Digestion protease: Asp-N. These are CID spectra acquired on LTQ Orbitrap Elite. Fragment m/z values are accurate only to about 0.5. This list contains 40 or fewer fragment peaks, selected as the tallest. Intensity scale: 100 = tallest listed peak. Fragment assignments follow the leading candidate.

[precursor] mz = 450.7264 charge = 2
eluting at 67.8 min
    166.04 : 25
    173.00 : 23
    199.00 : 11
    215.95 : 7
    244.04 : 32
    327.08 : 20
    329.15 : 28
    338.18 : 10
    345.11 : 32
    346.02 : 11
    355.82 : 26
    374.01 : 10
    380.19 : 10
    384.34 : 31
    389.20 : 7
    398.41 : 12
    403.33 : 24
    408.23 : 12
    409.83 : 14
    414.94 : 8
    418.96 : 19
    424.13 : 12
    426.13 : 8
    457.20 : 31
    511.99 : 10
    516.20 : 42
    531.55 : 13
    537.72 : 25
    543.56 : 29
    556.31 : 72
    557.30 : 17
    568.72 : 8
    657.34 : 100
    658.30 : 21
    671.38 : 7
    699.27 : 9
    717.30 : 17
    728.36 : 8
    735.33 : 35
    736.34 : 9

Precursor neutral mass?
That works out to 899.438 Da: (m/z − 1.00728) × 2.

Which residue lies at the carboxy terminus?
Phenylalanine [F].

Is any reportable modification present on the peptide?
No, nothing to report.

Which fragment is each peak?
166.04: y1 +F | 329.15: y2 +Y | 457.20: y3 +K | 556.31: y4 +V | 657.34: y5 +T | 728.36: y6 +A | 173.00: b2 +DG | 244.04: b3 +A | 345.11: b4 +T | 735.33: b7 +VKY | 327.08: b4-H2O | 426.13: b5-H2O | 717.30: b7-H2O | 215.95: a3 | 557.30: y4 M+1 | 658.30: y5 M+1 | 736.34: b7 M+1

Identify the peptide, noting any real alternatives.
DGATVKYF, 99%

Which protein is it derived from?
Homoserine kinase (thr1, O43056), residues 331 to 338.

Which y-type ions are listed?
y1, y2, y3, y4, y5 and y6.

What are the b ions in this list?
b2, b3, b4 and b7.

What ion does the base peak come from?
m/z 657.34: y5, the last 5 residues (TVKYF), charge 1+.